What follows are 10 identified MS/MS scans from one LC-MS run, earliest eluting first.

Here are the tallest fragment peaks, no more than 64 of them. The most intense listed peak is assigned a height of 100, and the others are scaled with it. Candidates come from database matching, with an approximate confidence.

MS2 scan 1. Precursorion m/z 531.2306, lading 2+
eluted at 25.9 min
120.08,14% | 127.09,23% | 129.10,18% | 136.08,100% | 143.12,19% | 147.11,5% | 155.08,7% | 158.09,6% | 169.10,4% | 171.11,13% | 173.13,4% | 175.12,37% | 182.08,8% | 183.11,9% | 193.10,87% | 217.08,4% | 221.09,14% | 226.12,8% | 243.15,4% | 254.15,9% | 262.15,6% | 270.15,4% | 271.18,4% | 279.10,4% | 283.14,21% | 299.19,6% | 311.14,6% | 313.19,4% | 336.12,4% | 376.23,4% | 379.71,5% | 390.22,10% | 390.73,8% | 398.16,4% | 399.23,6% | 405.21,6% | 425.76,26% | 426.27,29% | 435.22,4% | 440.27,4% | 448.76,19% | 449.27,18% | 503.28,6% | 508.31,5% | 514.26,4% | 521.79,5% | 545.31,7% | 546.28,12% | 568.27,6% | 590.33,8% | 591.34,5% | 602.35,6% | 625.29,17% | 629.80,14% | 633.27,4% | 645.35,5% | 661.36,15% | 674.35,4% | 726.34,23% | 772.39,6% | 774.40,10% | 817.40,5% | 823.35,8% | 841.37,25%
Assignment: GYDTGYTER
Confidence: 0.99
Other candidates: nothing close
Fragment matches:
120.08,14% [n/a] | 127.09,23% [n/a] | 129.10,18% [n/a] | 136.08,100% [imm. Y] | 143.12,19% [n/a] | 147.11,5% [n/a] | 155.08,7% [n/a] | 158.09,6% [y_1-NH3] | 169.10,4% [n/a] | 171.11,13% [n/a] | 173.13,4% [n/a] | 175.12,37% [y_1] | 182.08,8% [n/a] | 183.11,9% [n/a] | 193.10,87% [a_2] | 217.08,4% [internal DT] | 221.09,14% [b_2] | 226.12,8% [n/a] | 243.15,4% [n/a] | 254.15,9% [n/a] | 262.15,6% [n/a] | 270.15,4% [n/a] | 271.18,4% [n/a] | 279.10,4% [internal YD] | 283.14,21% [n/a] | 299.19,6% [n/a] | 311.14,6% [n/a] | 313.19,4% [n/a] | 336.12,4% [b_3] | 376.23,4% [n/a] | 379.71,5% [n/a] | 390.22,10% [n/a] | 390.73,8% [n/a] | 398.16,4% [n/a] | 399.23,6% [n/a] | 405.21,6% [y_3] | 425.76,26% [n/a] | 426.27,29% [n/a] | 435.22,4% [n/a] | 440.27,4% [n/a] | 448.76,19% [n/a] | 449.27,18% [n/a] | 503.28,6% [n/a] | 508.31,5% [n/a] | 514.26,4% [n/a] | 521.79,5% [n/a] | 545.31,7% [n/a] | 546.28,12% [n/a] | 568.27,6% [y_4] | 590.33,8% [n/a] | 591.34,5% [n/a] | 602.35,6% [n/a] | 625.29,17% [y_5] | 629.80,14% [n/a] | 633.27,4% [n/a] | 645.35,5% [n/a] | 661.36,15% [n/a] | 674.35,4% [n/a] | 726.34,23% [y_6] | 772.39,6% [n/a] | 774.40,10% [n/a] | 817.40,5% [n/a] | 823.35,8% [y_7-H2O] | 841.37,25% [y_7]

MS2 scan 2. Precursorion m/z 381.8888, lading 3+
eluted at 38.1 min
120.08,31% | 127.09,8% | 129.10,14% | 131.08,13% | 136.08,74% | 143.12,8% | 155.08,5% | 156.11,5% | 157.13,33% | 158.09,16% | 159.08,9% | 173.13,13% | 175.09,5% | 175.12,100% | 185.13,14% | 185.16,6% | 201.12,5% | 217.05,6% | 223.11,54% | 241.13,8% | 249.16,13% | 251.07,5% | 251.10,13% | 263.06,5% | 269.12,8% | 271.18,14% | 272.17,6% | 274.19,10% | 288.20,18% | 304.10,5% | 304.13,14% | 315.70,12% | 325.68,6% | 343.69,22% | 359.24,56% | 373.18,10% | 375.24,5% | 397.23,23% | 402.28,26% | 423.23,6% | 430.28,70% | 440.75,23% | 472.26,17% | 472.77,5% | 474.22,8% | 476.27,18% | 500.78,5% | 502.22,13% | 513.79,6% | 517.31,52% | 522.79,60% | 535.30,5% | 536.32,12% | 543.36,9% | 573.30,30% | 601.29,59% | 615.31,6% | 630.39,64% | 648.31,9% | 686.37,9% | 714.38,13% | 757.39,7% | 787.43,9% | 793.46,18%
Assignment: VTRDELAALR
Confidence: 0.99
Other candidates: nothing close
Fragment matches:
120.08,31% [n/a] | 127.09,8% [n/a] | 129.10,14% [n/a] | 131.08,13% [n/a] | 136.08,74% [n/a] | 143.12,8% [n/a] | 155.08,5% [n/a] | 156.11,5% [n/a] | 157.13,33% [n/a] | 158.09,16% [y_1-NH3] | 159.08,9% [n/a] | 173.13,13% [a_2] | 175.09,5% [n/a] | 175.12,100% [y_1] | 185.13,14% [n/a] | 185.16,6% [n/a] | 201.12,5% [b_2] | 217.05,6% [n/a] | 223.11,54% [n/a] | 241.13,8% [n/a] | 249.16,13% [n/a] | 251.07,5% [n/a] | 251.10,13% [n/a] | 263.06,5% [n/a] | 269.12,8% [n/a] | 271.18,14% [y_2-NH3] | 272.17,6% [n/a] | 274.19,10% [n/a] | 288.20,18% [y_2] | 304.10,5% [n/a] | 304.13,14% [n/a] | 315.70,12% [n/a] | 325.68,6% [n/a] | 343.69,22% [n/a] | 359.24,56% [y_3] | 373.18,10% [internal TRD] | 375.24,5% [n/a] | 397.23,23% [n/a] | 402.28,26% [n/a] | 423.23,6% [n/a] | 430.28,70% [y_4] | 440.75,23% [n/a] | 472.26,17% [b_4] | 472.77,5% [n/a] | 474.22,8% [n/a] | 476.27,18% [b_9-H2O^2] | 500.78,5% [n/a] | 502.22,13% [internal TRDE] | 513.79,6% [y_9-H2O^2] | 517.31,52% [n/a] | 522.79,60% [y_9^2] | 535.30,5% [n/a] | 536.32,12% [n/a] | 543.36,9% [y_5] | 573.30,30% [a_5] | 601.29,59% [b_5] | 615.31,6% [n/a] | 630.39,64% [n/a] | 648.31,9% [n/a] | 686.37,9% [n/a] | 714.38,13% [b_6] | 757.39,7% [n/a] | 787.43,9% [y_7] | 793.46,18% [n/a]

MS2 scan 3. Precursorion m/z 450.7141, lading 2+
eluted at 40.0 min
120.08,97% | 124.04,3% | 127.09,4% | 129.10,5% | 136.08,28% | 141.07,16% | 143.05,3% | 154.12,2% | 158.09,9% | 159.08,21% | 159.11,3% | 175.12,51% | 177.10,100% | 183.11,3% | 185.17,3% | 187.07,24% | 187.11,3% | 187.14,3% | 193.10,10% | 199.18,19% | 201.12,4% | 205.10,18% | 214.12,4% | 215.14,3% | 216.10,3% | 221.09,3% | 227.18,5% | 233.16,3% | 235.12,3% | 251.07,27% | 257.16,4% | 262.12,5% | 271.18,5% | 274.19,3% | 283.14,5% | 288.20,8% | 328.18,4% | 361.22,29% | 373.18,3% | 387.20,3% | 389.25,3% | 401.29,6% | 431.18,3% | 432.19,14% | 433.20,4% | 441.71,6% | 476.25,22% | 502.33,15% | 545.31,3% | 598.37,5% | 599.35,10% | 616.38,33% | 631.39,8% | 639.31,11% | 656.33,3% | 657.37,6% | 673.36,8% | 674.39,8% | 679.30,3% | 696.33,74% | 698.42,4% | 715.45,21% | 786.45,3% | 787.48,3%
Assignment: GFGYDSVR
Confidence: 0.99
Other candidates: nothing close
Fragment matches:
120.08,97% [imm. F] | 124.04,3% [n/a] | 127.09,4% [n/a] | 129.10,5% [n/a] | 136.08,28% [imm. Y] | 141.07,16% [n/a] | 143.05,3% [n/a] | 154.12,2% [n/a] | 158.09,9% [y_1-NH3] | 159.08,21% [n/a] | 159.11,3% [internal SV-CO] | 175.12,51% [y_1] | 177.10,100% [a_2] | 183.11,3% [n/a] | 185.17,3% [n/a] | 187.07,24% [n/a] | 187.11,3% [internal SV] | 187.14,3% [n/a] | 193.10,10% [internal GY-CO] | 199.18,19% [n/a] | 201.12,4% [n/a] | 205.10,18% [b_2] | 214.12,4% [n/a] | 215.14,3% [n/a] | 216.10,3% [n/a] | 221.09,3% [internal GY] | 227.18,5% [n/a] | 233.16,3% [n/a] | 235.12,3% [n/a] | 251.07,27% [n/a] | 257.16,4% [y_2-NH3] | 262.12,5% [b_3] | 271.18,5% [n/a] | 274.19,3% [y_2] | 283.14,5% [n/a] | 288.20,8% [n/a] | 328.18,4% [n/a] | 361.22,29% [y_3] | 373.18,3% [n/a] | 387.20,3% [n/a] | 389.25,3% [n/a] | 401.29,6% [n/a] | 431.18,3% [n/a] | 432.19,14% [n/a] | 433.20,4% [n/a] | 441.71,6% [precursor-H2O^2] | 476.25,22% [y_4] | 502.33,15% [n/a] | 545.31,3% [n/a] | 598.37,5% [n/a] | 599.35,10% [n/a] | 616.38,33% [n/a] | 631.39,8% [n/a] | 639.31,11% [y_5] | 656.33,3% [n/a] | 657.37,6% [n/a] | 673.36,8% [n/a] | 674.39,8% [n/a] | 679.30,3% [y_6-NH3] | 696.33,74% [y_6] | 698.42,4% [n/a] | 715.45,21% [n/a] | 786.45,3% [n/a] | 787.48,3% [n/a]

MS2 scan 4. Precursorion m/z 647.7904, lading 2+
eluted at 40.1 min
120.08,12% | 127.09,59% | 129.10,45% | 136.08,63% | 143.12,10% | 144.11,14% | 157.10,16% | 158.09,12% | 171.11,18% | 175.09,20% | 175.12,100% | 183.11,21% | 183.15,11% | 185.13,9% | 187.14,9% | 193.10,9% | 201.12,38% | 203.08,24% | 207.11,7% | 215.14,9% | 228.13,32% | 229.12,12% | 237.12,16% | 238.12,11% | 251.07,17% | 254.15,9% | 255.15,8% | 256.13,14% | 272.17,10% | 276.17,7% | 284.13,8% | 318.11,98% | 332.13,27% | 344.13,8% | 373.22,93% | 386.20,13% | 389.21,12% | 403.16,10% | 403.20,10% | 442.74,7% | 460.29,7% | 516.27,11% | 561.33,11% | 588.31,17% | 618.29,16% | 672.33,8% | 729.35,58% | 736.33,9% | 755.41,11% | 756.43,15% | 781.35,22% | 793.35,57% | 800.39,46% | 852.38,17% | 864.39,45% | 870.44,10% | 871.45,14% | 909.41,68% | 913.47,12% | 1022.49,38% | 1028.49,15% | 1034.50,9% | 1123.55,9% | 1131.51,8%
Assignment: VCDLAGTM[+15.9949]DPTR
Confidence: 0.90
Other candidates: nothing close
Fragment matches:
120.08,12% [n/a] | 127.09,59% [n/a] | 129.10,45% [n/a] | 136.08,63% [n/a] | 143.12,10% [n/a] | 144.11,14% [n/a] | 157.10,16% [n/a] | 158.09,12% [y_1-NH3] | 171.11,18% [n/a] | 175.09,20% [a_2] | 175.12,100% [y_1] | 183.11,21% [n/a] | 183.15,11% [n/a] | 185.13,9% [n/a] | 187.14,9% [n/a] | 193.10,9% [n/a] | 201.12,38% [n/a] | 203.08,24% [b_2] | 207.11,7% [n/a] | 215.14,9% [n/a] | 228.13,32% [n/a] | 229.12,12% [n/a] | 237.12,16% [n/a] | 238.12,11% [n/a] | 251.07,17% [n/a] | 254.15,9% [n/a] | 255.15,8% [n/a] | 256.13,14% [n/a] | 272.17,10% [n/a] | 276.17,7% [y_2] | 284.13,8% [n/a] | 318.11,98% [b_3] | 332.13,27% [internal CDL] | 344.13,8% [n/a] | 373.22,93% [y_3] | 386.20,13% [n/a] | 389.21,12% [n/a] | 403.16,10% [internal CDLA] | 403.20,10% [n/a] | 442.74,7% [n/a] | 460.29,7% [n/a] | 516.27,11% [n/a] | 561.33,11% [n/a] | 588.31,17% [n/a] | 618.29,16% [n/a] | 672.33,8% [y_6-CH4SO] | 729.35,58% [y_7-CH4SO] | 736.33,9% [y_6] | 755.41,11% [n/a] | 756.43,15% [n/a] | 781.35,22% [n/a] | 793.35,57% [y_7] | 800.39,46% [y_8-CH4SO] | 852.38,17% [n/a] | 864.39,45% [y_8] | 870.44,10% [n/a] | 871.45,14% [n/a] | 909.41,68% [n/a] | 913.47,12% [y_9-CH4SO] | 1022.49,38% [n/a] | 1028.49,15% [n/a] | 1034.50,9% [n/a] | 1123.55,9% [n/a] | 1131.51,8% [y_11-CH4SO]

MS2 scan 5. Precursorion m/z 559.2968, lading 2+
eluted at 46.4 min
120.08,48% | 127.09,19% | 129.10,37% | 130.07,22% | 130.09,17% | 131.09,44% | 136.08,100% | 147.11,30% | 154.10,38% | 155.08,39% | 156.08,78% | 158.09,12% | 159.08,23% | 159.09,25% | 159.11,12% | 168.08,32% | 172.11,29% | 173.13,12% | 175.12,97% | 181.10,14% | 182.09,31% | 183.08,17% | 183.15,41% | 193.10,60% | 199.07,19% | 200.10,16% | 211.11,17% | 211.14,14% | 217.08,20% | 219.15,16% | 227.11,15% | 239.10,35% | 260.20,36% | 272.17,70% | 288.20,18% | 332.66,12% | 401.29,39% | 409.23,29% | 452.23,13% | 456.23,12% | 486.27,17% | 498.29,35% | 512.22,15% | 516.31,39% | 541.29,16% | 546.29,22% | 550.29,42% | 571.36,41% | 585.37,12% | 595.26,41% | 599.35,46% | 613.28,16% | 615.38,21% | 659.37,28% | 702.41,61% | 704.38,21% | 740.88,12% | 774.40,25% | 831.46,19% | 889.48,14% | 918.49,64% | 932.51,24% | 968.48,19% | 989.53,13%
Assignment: QASESVDILR
Confidence: 0.99
Other candidates: nothing close
Fragment matches:
120.08,48% [n/a] | 127.09,19% [n/a] | 129.10,37% [n/a] | 130.07,22% [n/a] | 130.09,17% [n/a] | 131.09,44% [n/a] | 136.08,100% [n/a] | 147.11,30% [n/a] | 154.10,38% [n/a] | 155.08,39% [n/a] | 156.08,78% [n/a] | 158.09,12% [y_1-NH3] | 159.08,23% [n/a] | 159.09,25% [n/a] | 159.11,12% [n/a] | 168.08,32% [n/a] | 172.11,29% [a_2] | 173.13,12% [n/a] | 175.12,97% [y_1] | 181.10,14% [n/a] | 182.09,31% [b_2-H2O] | 183.08,17% [b_2-NH3] | 183.15,41% [n/a] | 193.10,60% [n/a] | 199.07,19% [n/a] | 200.10,16% [b_2] | 211.11,17% [n/a] | 211.14,14% [n/a] | 217.08,20% [n/a] | 219.15,16% [n/a] | 227.11,15% [n/a] | 239.10,35% [n/a] | 260.20,36% [n/a] | 272.17,70% [n/a] | 288.20,18% [y_2] | 332.66,12% [n/a] | 401.29,39% [y_3] | 409.23,29% [n/a] | 452.23,13% [n/a] | 456.23,12% [n/a] | 486.27,17% [n/a] | 498.29,35% [n/a] | 512.22,15% [n/a] | 516.31,39% [y_4] | 541.29,16% [n/a] | 546.29,22% [n/a] | 550.29,42% [precursor-H2O^2] | 571.36,41% [n/a] | 585.37,12% [n/a] | 595.26,41% [n/a] | 599.35,46% [n/a] | 613.28,16% [n/a] | 615.38,21% [y_5] | 659.37,28% [n/a] | 702.41,61% [y_6] | 704.38,21% [n/a] | 740.88,12% [n/a] | 774.40,25% [n/a] | 831.46,19% [y_7] | 889.48,14% [n/a] | 918.49,64% [y_8] | 932.51,24% [n/a] | 968.48,19% [n/a] | 989.53,13% [y_9]

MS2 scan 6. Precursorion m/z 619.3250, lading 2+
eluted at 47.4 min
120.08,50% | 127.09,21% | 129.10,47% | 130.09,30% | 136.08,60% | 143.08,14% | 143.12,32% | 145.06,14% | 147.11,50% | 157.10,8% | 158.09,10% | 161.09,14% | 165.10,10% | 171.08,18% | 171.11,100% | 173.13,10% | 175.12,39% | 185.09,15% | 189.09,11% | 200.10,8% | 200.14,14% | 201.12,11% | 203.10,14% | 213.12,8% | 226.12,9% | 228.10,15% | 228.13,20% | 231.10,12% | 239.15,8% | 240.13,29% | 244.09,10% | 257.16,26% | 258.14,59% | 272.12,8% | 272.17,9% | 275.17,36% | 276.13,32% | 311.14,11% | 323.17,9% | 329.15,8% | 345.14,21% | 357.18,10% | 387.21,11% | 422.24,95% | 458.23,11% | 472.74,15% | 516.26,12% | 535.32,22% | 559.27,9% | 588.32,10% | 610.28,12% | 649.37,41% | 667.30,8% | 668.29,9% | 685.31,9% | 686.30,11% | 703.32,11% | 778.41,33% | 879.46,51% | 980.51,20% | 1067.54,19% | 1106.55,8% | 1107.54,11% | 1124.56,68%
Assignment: IGSTTENIFQK
Confidence: 0.99
Other candidates: nothing close
Fragment matches:
120.08,50% [imm. F] | 127.09,21% [n/a] | 129.10,47% [y_1-H2O] | 130.09,30% [y_1-NH3] | 136.08,60% [n/a] | 143.08,14% [n/a] | 143.12,32% [a_2] | 145.06,14% [internal GS] | 147.11,50% [y_1] | 157.10,8% [n/a] | 158.09,10% [n/a] | 161.09,14% [internal ST-CO] | 165.10,10% [n/a] | 171.08,18% [internal ST-H2O] | 171.11,100% [b_2] | 173.13,10% [n/a] | 175.12,39% [n/a] | 185.09,15% [internal TT-H2O] | 189.09,11% [internal ST] | 200.10,8% [n/a] | 200.14,14% [internal NI-CO] | 201.12,11% [n/a] | 203.10,14% [internal TT] | 213.12,8% [n/a] | 226.12,9% [n/a] | 228.10,15% [n/a] | 228.13,20% [internal NI] | 231.10,12% [internal TE] | 239.15,8% [n/a] | 240.13,29% [b_3-H2O] | 244.09,10% [internal EN] | 257.16,26% [y_2-H2O] | 258.14,59% [b_3] | 272.12,8% [n/a] | 272.17,9% [n/a] | 275.17,36% [y_2] | 276.13,32% [internal FQ] | 311.14,11% [n/a] | 323.17,9% [n/a] | 329.15,8% [n/a] | 345.14,21% [internal TEN] | 357.18,10% [internal ENI] | 387.21,11% [n/a] | 422.24,95% [y_3] | 458.23,11% [n/a] | 472.74,15% [n/a] | 516.26,12% [n/a] | 535.32,22% [y_4] | 559.27,9% [n/a] | 588.32,10% [n/a] | 610.28,12% [n/a] | 649.37,41% [y_5] | 667.30,8% [n/a] | 668.29,9% [n/a] | 685.31,9% [b_7-H2O] | 686.30,11% [b_7-NH3] | 703.32,11% [b_7] | 778.41,33% [y_6] | 879.46,51% [y_7] | 980.51,20% [y_8] | 1067.54,19% [y_9] | 1106.55,8% [y_10-H2O] | 1107.54,11% [y_10-H2O+i] | 1124.56,68% [y_10]

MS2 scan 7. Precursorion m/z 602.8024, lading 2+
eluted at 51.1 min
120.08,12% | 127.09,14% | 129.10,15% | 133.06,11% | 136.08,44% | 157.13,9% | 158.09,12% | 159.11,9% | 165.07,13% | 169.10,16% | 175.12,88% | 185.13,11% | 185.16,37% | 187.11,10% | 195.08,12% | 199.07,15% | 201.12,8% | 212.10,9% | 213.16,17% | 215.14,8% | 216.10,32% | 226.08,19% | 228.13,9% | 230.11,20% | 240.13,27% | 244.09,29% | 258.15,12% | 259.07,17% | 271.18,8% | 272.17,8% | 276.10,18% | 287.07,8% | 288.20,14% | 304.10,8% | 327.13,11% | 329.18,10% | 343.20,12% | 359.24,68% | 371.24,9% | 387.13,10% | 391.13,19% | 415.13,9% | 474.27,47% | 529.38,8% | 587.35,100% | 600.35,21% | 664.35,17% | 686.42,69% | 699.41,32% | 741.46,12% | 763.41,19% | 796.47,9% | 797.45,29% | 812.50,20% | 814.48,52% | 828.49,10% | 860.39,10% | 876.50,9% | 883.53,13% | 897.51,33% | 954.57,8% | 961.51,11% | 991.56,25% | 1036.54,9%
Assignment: NEM[Oxidation]QVLDAIR
Confidence: 0.99
Other candidates: nothing close
Fragment matches:
120.08,12% [n/a] | 127.09,14% [n/a] | 129.10,15% [n/a] | 133.06,11% [n/a] | 136.08,44% [n/a] | 157.13,9% [internal AI-CO] | 158.09,12% [y_1-NH3] | 159.11,9% [n/a] | 165.07,13% [n/a] | 169.10,16% [n/a] | 175.12,88% [y_1] | 185.13,11% [internal AI] | 185.16,37% [internal VL-CO] | 187.11,10% [n/a] | 195.08,12% [n/a] | 199.07,15% [n/a] | 201.12,8% [n/a] | 212.10,9% [n/a] | 213.16,17% [internal VL] | 215.14,8% [n/a] | 216.10,32% [a_2] | 226.08,19% [b_2-H2O] | 228.13,9% [internal QV] | 230.11,20% [n/a] | 240.13,27% [n/a] | 244.09,29% [b_2] | 258.15,12% [n/a] | 259.07,17% [n/a] | 271.18,8% [y_2-NH3] | 272.17,8% [n/a] | 276.10,18% [internal M[Oxidation]Q] | 287.07,8% [n/a] | 288.20,14% [y_2] | 304.10,8% [n/a] | 327.13,11% [b_3-CH4SO] | 329.18,10% [n/a] | 343.20,12% [n/a] | 359.24,68% [y_3] | 371.24,9% [n/a] | 387.13,10% [n/a] | 391.13,19% [b_3] | 415.13,9% [n/a] | 474.27,47% [y_4] | 529.38,8% [n/a] | 587.35,100% [y_5] | 600.35,21% [n/a] | 664.35,17% [n/a] | 686.42,69% [y_6] | 699.41,32% [n/a] | 741.46,12% [n/a] | 763.41,19% [n/a] | 796.47,9% [y_7-H2O] | 797.45,29% [y_7-NH3] | 812.50,20% [n/a] | 814.48,52% [y_7] | 828.49,10% [n/a] | 860.39,10% [n/a] | 876.50,9% [n/a] | 883.53,13% [n/a] | 897.51,33% [y_8-CH4SO] | 954.57,8% [n/a] | 961.51,11% [y_8] | 991.56,25% [n/a] | 1036.54,9% [n/a]

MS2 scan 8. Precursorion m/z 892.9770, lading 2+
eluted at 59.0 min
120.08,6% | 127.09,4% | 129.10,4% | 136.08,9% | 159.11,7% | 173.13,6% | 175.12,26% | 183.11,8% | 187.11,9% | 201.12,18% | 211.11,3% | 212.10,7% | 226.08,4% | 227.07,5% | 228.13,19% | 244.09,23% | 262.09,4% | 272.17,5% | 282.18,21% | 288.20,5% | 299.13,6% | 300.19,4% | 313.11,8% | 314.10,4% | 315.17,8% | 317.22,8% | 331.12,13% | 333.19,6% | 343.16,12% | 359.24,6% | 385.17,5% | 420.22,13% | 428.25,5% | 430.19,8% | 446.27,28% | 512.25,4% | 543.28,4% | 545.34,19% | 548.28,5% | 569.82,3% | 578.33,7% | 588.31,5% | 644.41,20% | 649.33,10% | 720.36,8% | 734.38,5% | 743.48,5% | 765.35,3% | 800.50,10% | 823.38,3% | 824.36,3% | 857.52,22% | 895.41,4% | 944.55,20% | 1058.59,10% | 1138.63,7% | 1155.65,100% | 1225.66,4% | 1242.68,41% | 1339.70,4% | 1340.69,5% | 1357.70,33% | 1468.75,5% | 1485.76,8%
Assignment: LSVQDSPNSGGVVVSAIR
Confidence: 0.99
Other candidates: nothing close
Fragment matches:
120.08,6% [n/a] | 127.09,4% [n/a] | 129.10,4% [n/a] | 136.08,9% [n/a] | 159.11,7% [internal SV-CO] | 173.13,6% [a_2] | 175.12,26% [y_1] | 183.11,8% [b_2-H2O] | 187.11,9% [internal SV] | 201.12,18% [b_2] | 211.11,3% [n/a] | 212.10,7% [internal PN] | 226.08,4% [n/a] | 227.07,5% [n/a] | 228.13,19% [internal VQ] | 244.09,23% [internal QD] | 262.09,4% [n/a] | 272.17,5% [n/a] | 282.18,21% [b_3-H2O] | 288.20,5% [y_2] | 299.13,6% [internal SPN] | 300.19,4% [b_3] | 313.11,8% [internal QDS-H2O] | 314.10,4% [n/a] | 315.17,8% [internal SVQ] | 317.22,8% [n/a] | 331.12,13% [internal QDS] | 333.19,6% [n/a] | 343.16,12% [internal VQD] | 359.24,6% [y_3] | 385.17,5% [n/a] | 420.22,13% [n/a] | 428.25,5% [b_4] | 430.19,8% [internal SVQD] | 446.27,28% [y_4] | 512.25,4% [internal PNSGGV] | 543.28,4% [b_5] | 545.34,19% [y_5] | 548.28,5% [n/a] | 569.82,3% [y_12-NH3^2] | 578.33,7% [y_12^2] | 588.31,5% [n/a] | 644.41,20% [y_6] | 649.33,10% [n/a] | 720.36,8% [n/a] | 734.38,5% [y_15-H2O^2] | 743.48,5% [y_7] | 765.35,3% [n/a] | 800.50,10% [y_8] | 823.38,3% [n/a] | 824.36,3% [n/a] | 857.52,22% [y_9] | 895.41,4% [n/a] | 944.55,20% [y_10] | 1058.59,10% [y_11] | 1138.63,7% [y_12-NH3] | 1155.65,100% [y_12] | 1225.66,4% [y_13-NH3] | 1242.68,41% [y_13] | 1339.70,4% [n/a] | 1340.69,5% [y_14-NH3] | 1357.70,33% [y_14] | 1468.75,5% [y_15-NH3] | 1485.76,8% [y_15]

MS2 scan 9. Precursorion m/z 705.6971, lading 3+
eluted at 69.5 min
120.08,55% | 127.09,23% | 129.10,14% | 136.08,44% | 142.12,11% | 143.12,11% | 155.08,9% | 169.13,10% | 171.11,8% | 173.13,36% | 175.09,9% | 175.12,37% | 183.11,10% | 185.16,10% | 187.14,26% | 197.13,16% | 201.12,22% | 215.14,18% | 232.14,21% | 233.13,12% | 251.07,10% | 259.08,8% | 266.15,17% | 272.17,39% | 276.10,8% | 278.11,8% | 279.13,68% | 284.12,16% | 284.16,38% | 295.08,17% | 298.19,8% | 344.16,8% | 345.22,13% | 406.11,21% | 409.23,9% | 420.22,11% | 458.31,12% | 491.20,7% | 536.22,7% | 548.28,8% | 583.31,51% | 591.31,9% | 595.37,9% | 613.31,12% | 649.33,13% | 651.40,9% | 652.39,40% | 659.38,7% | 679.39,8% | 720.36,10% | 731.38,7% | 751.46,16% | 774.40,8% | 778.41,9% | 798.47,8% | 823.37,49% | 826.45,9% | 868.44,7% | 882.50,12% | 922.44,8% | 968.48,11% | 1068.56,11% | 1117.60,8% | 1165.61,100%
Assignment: ITSIQM[Oxidation]M[Oxidation]IPGEMVGHLIGR
Confidence: 0.99
Other candidates: nothing close
Fragment matches:
120.08,55% [n/a] | 127.09,23% [n/a] | 129.10,14% [n/a] | 136.08,44% [n/a] | 142.12,11% [n/a] | 143.12,11% [n/a] | 155.08,9% [n/a] | 169.13,10% [n/a] | 171.11,8% [n/a] | 173.13,36% [n/a] | 175.09,9% [n/a] | 175.12,37% [y_1] | 183.11,10% [n/a] | 185.16,10% [n/a] | 187.14,26% [a_2] | 197.13,16% [b_2-H2O] | 201.12,22% [n/a] | 215.14,18% [b_2] | 232.14,21% [y_2] | 233.13,12% [n/a] | 251.07,10% [n/a] | 259.08,8% [n/a] | 266.15,17% [n/a] | 272.17,39% [n/a] | 276.10,8% [n/a] | 278.11,8% [n/a] | 279.13,68% [n/a] | 284.12,16% [internal PGE] | 284.16,38% [b_3-H2O] | 295.08,17% [n/a] | 298.19,8% [y_5^2] | 344.16,8% [n/a] | 345.22,13% [y_3] | 406.11,21% [n/a] | 409.23,9% [n/a] | 420.22,11% [n/a] | 458.31,12% [y_4] | 491.20,7% [n/a] | 536.22,7% [internal IQM[Oxidation]M[Oxidation]] | 548.28,8% [n/a] | 583.31,51% [y_11^2] | 591.31,9% [n/a] | 595.37,9% [y_5] | 613.31,12% [n/a] | 649.33,13% [n/a] | 651.40,9% [n/a] | 652.39,40% [y_6] | 659.38,7% [n/a] | 679.39,8% [n/a] | 720.36,10% [n/a] | 731.38,7% [n/a] | 751.46,16% [y_7] | 774.40,8% [n/a] | 778.41,9% [n/a] | 798.47,8% [n/a] | 823.37,49% [n/a] | 826.45,9% [n/a] | 868.44,7% [n/a] | 882.50,12% [y_8] | 922.44,8% [n/a] | 968.48,11% [n/a] | 1068.56,11% [y_10] | 1117.60,8% [n/a] | 1165.61,100% [y_11]

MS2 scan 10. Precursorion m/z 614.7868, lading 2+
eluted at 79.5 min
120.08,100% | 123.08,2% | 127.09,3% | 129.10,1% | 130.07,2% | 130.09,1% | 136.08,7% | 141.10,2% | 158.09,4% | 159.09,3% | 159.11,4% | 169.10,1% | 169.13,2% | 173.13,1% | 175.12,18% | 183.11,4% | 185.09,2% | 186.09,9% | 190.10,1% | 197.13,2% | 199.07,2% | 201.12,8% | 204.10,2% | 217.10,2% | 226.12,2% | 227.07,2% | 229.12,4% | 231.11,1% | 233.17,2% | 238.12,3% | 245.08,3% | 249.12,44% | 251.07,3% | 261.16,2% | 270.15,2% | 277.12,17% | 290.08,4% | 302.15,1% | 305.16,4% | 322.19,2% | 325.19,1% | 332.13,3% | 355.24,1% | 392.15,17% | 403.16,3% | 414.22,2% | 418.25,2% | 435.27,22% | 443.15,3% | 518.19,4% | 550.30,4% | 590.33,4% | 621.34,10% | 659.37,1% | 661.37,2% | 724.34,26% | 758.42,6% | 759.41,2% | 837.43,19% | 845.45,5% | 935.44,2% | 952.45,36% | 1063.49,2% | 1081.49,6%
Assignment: FEDLCADLFR
Confidence: 0.90
Other candidates: nothing close
Fragment matches:
120.08,100% [imm. F] | 123.08,2% [n/a] | 127.09,3% [n/a] | 129.10,1% [n/a] | 130.07,2% [n/a] | 130.09,1% [n/a] | 136.08,7% [n/a] | 141.10,2% [n/a] | 158.09,4% [y_1-NH3] | 159.09,3% [n/a] | 159.11,4% [n/a] | 169.10,1% [n/a] | 169.13,2% [n/a] | 173.13,1% [n/a] | 175.12,18% [y_1] | 183.11,4% [n/a] | 185.09,2% [n/a] | 186.09,9% [n/a] | 190.10,1% [n/a] | 197.13,2% [n/a] | 199.07,2% [n/a] | 201.12,8% [internal DL-CO] | 204.10,2% [n/a] | 217.10,2% [internal LC] | 226.12,2% [n/a] | 227.07,2% [internal ED-H2O] | 229.12,4% [internal DL] | 231.11,1% [n/a] | 233.17,2% [internal LF-CO] | 238.12,3% [n/a] | 245.08,3% [internal ED] | 249.12,44% [a_2] | 251.07,3% [n/a] | 261.16,2% [internal LF] | 270.15,2% [n/a] | 277.12,17% [b_2] | 290.08,4% [internal CAD] | 302.15,1% [n/a] | 305.16,4% [y_2-NH3] | 322.19,2% [y_2] | 325.19,1% [n/a] | 332.13,3% [internal DLC] | 355.24,1% [n/a] | 392.15,17% [b_3] | 403.16,3% [internal DLCA] | 414.22,2% [n/a] | 418.25,2% [y_3-NH3] | 435.27,22% [y_3] | 443.15,3% [n/a] | 518.19,4% [n/a] | 550.30,4% [y_4] | 590.33,4% [n/a] | 621.34,10% [y_5] | 659.37,1% [n/a] | 661.37,2% [n/a] | 724.34,26% [y_6] | 758.42,6% [n/a] | 759.41,2% [n/a] | 837.43,19% [y_7] | 845.45,5% [n/a] | 935.44,2% [y_8-NH3] | 952.45,36% [y_8] | 1063.49,2% [y_9-H2O] | 1081.49,6% [y_9]

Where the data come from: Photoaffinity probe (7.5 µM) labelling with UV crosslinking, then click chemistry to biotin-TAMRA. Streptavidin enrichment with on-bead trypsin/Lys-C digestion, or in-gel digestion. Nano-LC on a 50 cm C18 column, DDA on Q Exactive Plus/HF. Digestion of the proteins employed trypsin.